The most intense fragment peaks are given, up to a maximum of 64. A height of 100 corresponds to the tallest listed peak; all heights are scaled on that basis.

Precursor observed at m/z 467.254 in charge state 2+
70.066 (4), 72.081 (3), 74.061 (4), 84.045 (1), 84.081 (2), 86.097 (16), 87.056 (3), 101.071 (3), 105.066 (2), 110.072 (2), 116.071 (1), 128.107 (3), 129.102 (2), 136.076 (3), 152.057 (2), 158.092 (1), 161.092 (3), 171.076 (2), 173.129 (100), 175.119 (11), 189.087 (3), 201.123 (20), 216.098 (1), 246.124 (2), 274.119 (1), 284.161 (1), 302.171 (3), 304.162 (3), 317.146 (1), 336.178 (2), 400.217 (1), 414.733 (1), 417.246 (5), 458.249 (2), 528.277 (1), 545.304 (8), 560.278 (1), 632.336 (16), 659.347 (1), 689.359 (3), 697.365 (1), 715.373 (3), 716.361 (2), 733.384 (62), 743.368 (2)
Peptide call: SITSQLER - 99%
Mods: none; Explained intensity: 87%; Bond coverage: 6 of 7; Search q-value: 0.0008; Neutral mass: 932.493 Da; Stretches of unproven order: S1-I2
Labelled peaks: y1 at 175.12 | y2 at 304.16 | y3 at 417.25 | y4 at 545.30 | y5 at 632.34 | y6 at 733.38 | b2 at 201.12 | b3 at 302.17 | y1-NH3 at 158.09 | y3-NH3 at 400.22 | y4-NH3 at 528.28 | y6-H2O at 715.37 | y6-NH3 at 716.36 | y7-H2O++ at 414.73 | b3-H2O at 284.16 | a2 at 173.13 | p-H2O++ at 458.25 | int(TS-CO) at 161.09 | int(TS-H2O) at 171.08 | int(TS) at 189.09 | int(SQ) at 216.10 | int(TSQ) at 317.15 | immonium T at 74.06 | immonium E-H2O at 84.05 | immonium L/I at 86.10 | immonium Q at 101.07

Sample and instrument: Protease: trypsin. For these measurements the instrument was Q Exactive HF and fragmentation was done by HCD.